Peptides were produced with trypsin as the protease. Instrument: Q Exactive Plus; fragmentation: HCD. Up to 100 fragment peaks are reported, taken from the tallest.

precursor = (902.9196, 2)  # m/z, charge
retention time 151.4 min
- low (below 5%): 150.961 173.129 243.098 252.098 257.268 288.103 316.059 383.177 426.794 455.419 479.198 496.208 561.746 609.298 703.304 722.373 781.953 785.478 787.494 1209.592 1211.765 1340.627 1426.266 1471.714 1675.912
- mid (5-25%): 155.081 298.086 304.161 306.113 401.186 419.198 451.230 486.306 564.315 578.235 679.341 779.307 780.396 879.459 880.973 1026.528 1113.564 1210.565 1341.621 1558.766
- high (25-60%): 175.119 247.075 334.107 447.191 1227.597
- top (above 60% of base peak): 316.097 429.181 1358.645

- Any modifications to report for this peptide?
  Yes (formylation on the N-terminus and oxidation on M2).

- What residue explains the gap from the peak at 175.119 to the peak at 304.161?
  The residue matching the gap of 129.042 is glutamate (E), residue mass 129.043.

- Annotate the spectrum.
  175.12,y1 +R
304.16,y2 +E
451.23,y3 +F
564.32,y4 +I
679.34,y5 +D
780.40,y6 +T
879.46,y7 +V
1026.53,y8 +F
1113.56,y9 +S
1227.60,y10 +N
1358.65,y11 +M
1558.77,y13 +SI
247.08,b2 +[+27.9949]-AM[+15.9949]
334.11,b3 +S
447.19,b4 +I
578.24,b5 +M
779.31,b7 +NS
1209.59,y10-H2O
1210.57,y10-NH3
1340.63,y11-H2O
1341.62,y11-NH3
316.10,b3-H2O
429.18,b4-H2O
306.11,a3
419.20,a4
479.20,int. M[+15.9949]SIM

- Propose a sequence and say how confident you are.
  [+27.9949]-AM[+15.9949]SIMNSFVTDIFER
Confidence: 90%

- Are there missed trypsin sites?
  It has none.

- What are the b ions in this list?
  b2, b3, b4, b5 and b7.